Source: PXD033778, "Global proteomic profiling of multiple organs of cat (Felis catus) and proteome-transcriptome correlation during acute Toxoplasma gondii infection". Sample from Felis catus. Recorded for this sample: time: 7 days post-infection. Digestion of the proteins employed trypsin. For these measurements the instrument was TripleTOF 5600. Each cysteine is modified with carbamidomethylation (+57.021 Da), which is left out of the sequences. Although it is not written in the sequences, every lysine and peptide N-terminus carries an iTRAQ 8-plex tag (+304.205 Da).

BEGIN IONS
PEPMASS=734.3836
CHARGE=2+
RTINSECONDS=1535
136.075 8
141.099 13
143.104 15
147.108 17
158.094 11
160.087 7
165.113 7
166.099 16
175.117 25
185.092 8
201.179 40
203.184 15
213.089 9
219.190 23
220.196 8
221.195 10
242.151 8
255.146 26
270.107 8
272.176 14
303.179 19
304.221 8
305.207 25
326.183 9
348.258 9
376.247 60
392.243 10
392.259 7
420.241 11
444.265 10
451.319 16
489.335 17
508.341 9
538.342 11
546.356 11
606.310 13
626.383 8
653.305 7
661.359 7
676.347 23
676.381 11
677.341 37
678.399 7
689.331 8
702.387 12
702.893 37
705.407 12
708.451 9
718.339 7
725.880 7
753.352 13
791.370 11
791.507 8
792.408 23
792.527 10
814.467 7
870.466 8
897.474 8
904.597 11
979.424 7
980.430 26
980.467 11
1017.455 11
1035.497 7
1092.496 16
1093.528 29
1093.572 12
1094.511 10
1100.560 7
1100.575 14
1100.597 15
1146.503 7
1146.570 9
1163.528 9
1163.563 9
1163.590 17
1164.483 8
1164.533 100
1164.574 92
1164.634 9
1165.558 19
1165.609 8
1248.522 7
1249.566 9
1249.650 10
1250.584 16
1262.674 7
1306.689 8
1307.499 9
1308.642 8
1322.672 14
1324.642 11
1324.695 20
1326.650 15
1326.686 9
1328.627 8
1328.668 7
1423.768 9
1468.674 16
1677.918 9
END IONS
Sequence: ALGMDMTTAPR
Confidence in the match: 99%
Modifications: only the fixed ones
Error: -0.1 ppm
Intensity explained: 18%
Bonds covered: 8 of 10
Taxon: Felis catus
Precursor neutral mass: 1466.753 Da
Residues the ladder does not order: M6-T7, T8-A9
Assignments:
158.094 y1-NH3
175.117 y1
255.146 y2-NH3
272.176 y2
326.183 y3-NH3
348.258 a1
376.247 b1
444.265 y4
489.335 b2
546.356 b3
676.347 y6
725.880 p-NH3²⁺
791.370 y7
792.408 b5
979.424 y9